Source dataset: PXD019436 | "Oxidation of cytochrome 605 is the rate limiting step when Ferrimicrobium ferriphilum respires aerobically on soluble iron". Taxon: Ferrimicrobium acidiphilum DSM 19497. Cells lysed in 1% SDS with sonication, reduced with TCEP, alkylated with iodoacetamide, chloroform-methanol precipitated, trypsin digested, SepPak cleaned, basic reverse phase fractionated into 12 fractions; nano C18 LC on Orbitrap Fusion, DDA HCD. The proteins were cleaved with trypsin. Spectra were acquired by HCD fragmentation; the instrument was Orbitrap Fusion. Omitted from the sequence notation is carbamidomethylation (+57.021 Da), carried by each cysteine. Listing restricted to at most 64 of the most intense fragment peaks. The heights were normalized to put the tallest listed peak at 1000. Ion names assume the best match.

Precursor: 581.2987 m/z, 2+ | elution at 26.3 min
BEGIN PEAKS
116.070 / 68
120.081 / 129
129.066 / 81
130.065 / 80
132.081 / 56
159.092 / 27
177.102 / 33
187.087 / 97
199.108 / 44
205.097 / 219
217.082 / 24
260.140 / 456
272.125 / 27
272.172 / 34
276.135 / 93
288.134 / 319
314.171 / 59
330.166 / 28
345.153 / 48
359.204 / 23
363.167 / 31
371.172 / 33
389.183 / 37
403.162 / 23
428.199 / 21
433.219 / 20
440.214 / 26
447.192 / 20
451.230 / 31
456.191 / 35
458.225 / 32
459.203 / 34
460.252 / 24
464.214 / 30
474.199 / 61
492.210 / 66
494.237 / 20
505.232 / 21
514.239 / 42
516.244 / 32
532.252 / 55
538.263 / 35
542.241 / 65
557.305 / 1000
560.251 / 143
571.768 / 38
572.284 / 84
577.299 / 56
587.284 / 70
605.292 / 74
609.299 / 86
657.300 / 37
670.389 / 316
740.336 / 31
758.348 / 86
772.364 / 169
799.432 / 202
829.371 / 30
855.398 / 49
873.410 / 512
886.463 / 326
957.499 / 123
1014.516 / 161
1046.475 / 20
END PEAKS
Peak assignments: 120.081 -> F immonium | 129.066 -> int. GA | 177.102 -> a2 | 187.087 -> b2-H2O | 199.108 -> int. PT | 205.097 -> b2 | 217.082 -> int. SE | 272.172 -> y2 | 276.135 -> b3 | 330.166 -> int. SEL | 345.153 -> b4-H2O | 359.204 -> y3 | 363.167 -> b4 | 460.252 -> y4 | 464.214 -> a5 | 474.199 -> b5-H2O | 492.210 -> b5 | 557.305 -> y5 | 577.299 -> a6 | 587.284 -> b6-H2O | 605.292 -> b6 | 670.389 -> y6 | 799.432 -> y7 | 886.463 -> y8 | 957.499 -> y9 | 1014.516 -> y10
Candidate peptides: {"FGASELPTSPR": "99%"}
Chemical formula: C51H80N14O17 | Calculated monoisotopic mass: 1160.5826 Da | Mass error: +0.2 ppm | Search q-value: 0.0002 | From protein: DNA topoisomerase 1 (topA, A0A0D8FUM1) | Residues: 349-359 | Measured neutral mass: 1160.583 Da
Likely interfering peptide: TWTYASHPTP (2+), giving 116.070 -> y1 | 288.134 -> b2 | 314.171 -> y3 | 389.183 -> b3 | 451.230 -> y4 | 538.263 -> y5 | 609.299 -> y6 | 772.364 -> y7 | 873.410 -> y8